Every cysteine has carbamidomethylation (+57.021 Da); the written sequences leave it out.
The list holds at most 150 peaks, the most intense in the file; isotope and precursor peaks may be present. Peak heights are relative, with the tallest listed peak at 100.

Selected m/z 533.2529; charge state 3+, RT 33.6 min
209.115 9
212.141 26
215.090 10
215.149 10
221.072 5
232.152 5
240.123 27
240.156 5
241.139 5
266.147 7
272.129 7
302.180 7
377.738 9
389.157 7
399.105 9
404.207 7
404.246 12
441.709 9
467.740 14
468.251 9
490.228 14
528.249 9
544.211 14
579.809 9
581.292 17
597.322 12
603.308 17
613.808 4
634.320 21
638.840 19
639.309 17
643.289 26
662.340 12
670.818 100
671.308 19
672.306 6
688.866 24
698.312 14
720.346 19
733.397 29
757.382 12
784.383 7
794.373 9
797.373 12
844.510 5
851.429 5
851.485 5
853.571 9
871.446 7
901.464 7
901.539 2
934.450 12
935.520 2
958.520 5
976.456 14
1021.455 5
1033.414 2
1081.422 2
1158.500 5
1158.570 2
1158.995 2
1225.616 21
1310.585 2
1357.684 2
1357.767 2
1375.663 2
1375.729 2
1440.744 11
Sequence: GTVDGFSHVM[Oxidation]FATGR (confidence 0.99)
Modifications: oxidation on M10
Calculated mass: 1596.7355 Da
Intensity explained: 34%
Bond coverage: 7 of 14
Protein: Glutathione reductase (COLO4_05102, A0A1R3KRY0)
Organism: Corchorus olitorius
Order not shown by the fragments: G1-T2, G5-F6, M10-R15
Assignments:
272.129 internal VDG
441.709 b9-H2O^2+
467.740 y8^2+
670.818 y12^2+
671.308 y12^2+ M+1
698.312 y6
720.346 y13^2+
733.397 y7-CH4SO
797.373 y7
934.450 y8
1021.455 y9
1225.616 y11
1375.663 y13-CH4SO

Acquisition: organism=Corchorus olitorius. Recorded for this sample: strain: O-4; material: seedling. Digestion of the proteins employed trypsin. Instrument used: TripleTOF 6600.